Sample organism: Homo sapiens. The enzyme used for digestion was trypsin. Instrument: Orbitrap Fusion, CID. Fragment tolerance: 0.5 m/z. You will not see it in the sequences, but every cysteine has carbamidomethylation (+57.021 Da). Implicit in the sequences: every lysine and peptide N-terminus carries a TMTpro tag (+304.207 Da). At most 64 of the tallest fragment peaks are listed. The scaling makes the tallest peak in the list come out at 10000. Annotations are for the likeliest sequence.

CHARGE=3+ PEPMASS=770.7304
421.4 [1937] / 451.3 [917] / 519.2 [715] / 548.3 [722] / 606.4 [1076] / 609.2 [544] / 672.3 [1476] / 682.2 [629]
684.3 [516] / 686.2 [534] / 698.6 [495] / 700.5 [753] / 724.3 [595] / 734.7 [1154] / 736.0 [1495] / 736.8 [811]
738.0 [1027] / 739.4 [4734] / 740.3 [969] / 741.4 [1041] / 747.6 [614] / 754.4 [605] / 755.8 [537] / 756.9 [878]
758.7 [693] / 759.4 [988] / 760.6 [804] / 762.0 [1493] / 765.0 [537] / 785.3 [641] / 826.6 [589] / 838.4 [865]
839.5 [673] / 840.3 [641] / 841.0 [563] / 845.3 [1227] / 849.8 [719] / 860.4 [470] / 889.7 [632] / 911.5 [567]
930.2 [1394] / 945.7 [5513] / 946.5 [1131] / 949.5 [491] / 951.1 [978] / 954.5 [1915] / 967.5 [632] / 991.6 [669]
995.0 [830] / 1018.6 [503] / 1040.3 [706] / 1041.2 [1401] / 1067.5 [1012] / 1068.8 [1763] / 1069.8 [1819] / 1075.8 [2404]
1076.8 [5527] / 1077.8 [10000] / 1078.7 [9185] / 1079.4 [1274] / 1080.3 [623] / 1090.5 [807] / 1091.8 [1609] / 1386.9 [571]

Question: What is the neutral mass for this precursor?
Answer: The calculation (m/z − 1.00728) × 3 returns 2309.169 Da.

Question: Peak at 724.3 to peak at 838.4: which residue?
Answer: The difference is 114.1, which corresponds to asparagine (N), residue mass 114.0.

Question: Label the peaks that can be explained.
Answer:
945.7,b11²⁺
421.4,y3
1068.8,b13²⁺
736.0,y10²⁺
672.3,b6²⁺
930.2,y13²⁺
741.4,b3
838.4,y7
995.0,b12²⁺
700.5,y9²⁺
849.8,y12²⁺
519.2,y4-NH3
967.5,y8
724.3,y6
911.5,b5
841.0,y12-H2O²⁺
949.5,y8-H2O

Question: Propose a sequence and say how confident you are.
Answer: FCEVAKENGMDVFR
Match probability: 99%

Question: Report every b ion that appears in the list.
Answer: b3, b5, b6, b11, b12 and b13.